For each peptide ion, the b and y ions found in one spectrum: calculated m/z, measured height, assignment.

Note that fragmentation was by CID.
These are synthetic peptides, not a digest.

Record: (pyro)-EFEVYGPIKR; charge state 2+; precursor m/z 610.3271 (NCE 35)
175.119	2	y1
259.108	22	b2
285.690	5	y5^2
303.214	5	y2
388.150	58	b3
416.756	31	y7^2
481.277	6	y8^2
487.219	36	b4
513.351	30	y4
554.811	1	y9^2
570.372	100	y5
650.282	5	b5
707.304	4	b6
733.436	93	y6
832.504	13	y7
961.547	1	y8

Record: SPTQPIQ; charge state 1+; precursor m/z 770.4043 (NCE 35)
260.160	2	y2
286.140	2	b3
357.213	100	y3
414.198	82	b4
485.272	13	y4
511.251	6	b5
586.320	9	y5
624.335	91	b6
683.372	3	y6

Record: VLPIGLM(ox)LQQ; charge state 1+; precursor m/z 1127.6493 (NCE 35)
535.254	2	y4
705.360	5	y6
740.438	8	b7
853.522	15	b8
915.497	100	y8
981.580	29	b9

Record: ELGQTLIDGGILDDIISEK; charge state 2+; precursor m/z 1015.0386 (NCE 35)
363.187	11	y3
428.214	3	b4
476.271	12	y4
523.292	1	y9^2
529.262	3	b5
551.803	4	y10^2
580.314	2	y11^2
589.356	5	y5
642.346	6	b6
694.369	2	y13^2
704.383	12	y6
755.430	11	b7
801.435	1	y15^2
819.409	26	y7
865.465	5	y16^2
870.457	14	b8
893.975	11	y17^2
927.478	2	b9
932.494	42	y8
950.517	16	y18^2
984.500	8	b10
1045.578	7	y9
1097.584	8	b11
1102.599	16	y10
1159.620	46	y11
1210.668	7	b12
1274.647	100	y12
1325.695	2	b13
1387.731	48	y13
1500.816	23	y14
1553.806	2	b15
1601.863	10	y15
1666.890	10	b16
1753.922	3	b17
1786.943	1	y17
1882.964	3	b18

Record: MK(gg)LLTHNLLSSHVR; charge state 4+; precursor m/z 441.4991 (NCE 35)
166.764	1	y4^3
175.119	8	y1
195.775	2	y5^3
206.127	17	y3^2
244.138	1	b3^2
249.643	9	y4^2
271.164	13	y7^3
274.187	30	y2
293.159	17	y5^2
300.681	5	b4^2
309.179	3	y8^3
318.173	2	b7^3
349.701	16	y6^2
351.204	3	b5^2
354.865	46	y9^3
355.867	8	b8^3
374.186	17	b2
388.548	34	y10^3
393.562	3	b9^3
406.243	30	y7^2
411.246	44	y3
419.734	38	b6^2
422.573	83	b10^3
426.242	26	y11^3
463.264	33	y8^2
463.937	100	y12^3
476.755	21	b7^2
487.270	7	b3
497.270	11	b12^3
498.278	27	y4
530.292	3	b13^3
531.794	45	y9^2
533.297	45	b8^2
544.650	77	y13^3
582.318	47	y10^2
585.310	67	y5
589.839	19	b9^2
600.354	5	b4
633.355	8	b10^2
638.860	24	y11^2
676.871	4	b11^2
695.402	22	y12^2
698.394	26	y6
701.401	10	b5
811.478	5	y7
838.460	1	b6
925.521	4	y8